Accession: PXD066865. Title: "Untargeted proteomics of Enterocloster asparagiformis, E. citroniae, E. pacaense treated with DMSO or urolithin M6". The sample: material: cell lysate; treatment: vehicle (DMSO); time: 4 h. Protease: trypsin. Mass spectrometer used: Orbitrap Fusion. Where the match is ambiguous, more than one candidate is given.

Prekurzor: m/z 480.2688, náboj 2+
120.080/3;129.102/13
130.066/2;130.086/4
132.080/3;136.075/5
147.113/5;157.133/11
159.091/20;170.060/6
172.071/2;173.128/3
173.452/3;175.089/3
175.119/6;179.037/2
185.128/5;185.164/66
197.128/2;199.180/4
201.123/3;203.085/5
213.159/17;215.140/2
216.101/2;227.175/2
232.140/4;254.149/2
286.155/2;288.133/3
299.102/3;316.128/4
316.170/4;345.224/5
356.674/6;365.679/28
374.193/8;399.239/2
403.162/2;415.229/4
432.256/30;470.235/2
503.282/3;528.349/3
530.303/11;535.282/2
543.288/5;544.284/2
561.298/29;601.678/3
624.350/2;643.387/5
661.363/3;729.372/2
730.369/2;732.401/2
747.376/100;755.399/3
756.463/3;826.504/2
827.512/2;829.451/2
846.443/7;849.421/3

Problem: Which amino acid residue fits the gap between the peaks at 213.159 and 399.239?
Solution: Subtraction gives 186.080, which matches the residue mass of tryptophan (W) (186.079).

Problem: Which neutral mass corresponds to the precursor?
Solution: The calculation (m/z − 1.00728) × 2 returns 958.523 Da.

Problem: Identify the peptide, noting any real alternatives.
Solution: LVWESIGR - secure

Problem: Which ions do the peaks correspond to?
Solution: 159.091 -> W immonium, 173.128 -> SI-CO internal, 175.119 -> y(1), 185.164 -> a(2), 201.123 -> SI internal, 213.159 -> b(2), 232.140 -> y(2), 286.155 -> VW internal, 288.133 -> WE-CO internal, 316.128 -> WE internal, 345.224 -> y(3), 365.679 -> y(6)-NH3^2, 374.193 -> y(6)^2, 399.239 -> b(3), 403.162 -> WES internal, 415.229 -> y(4)-NH3, 432.256 -> y(4), 543.288 -> y(5)-H2O, 561.298 -> y(5), 729.372 -> y(6)-H2O, 747.376 -> y(6), 846.443 -> y(7)

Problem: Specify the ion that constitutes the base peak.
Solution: The signal at m/z 747.376 corresponds to y(6), namely the last 6 residues (WESIGR), charge 1+.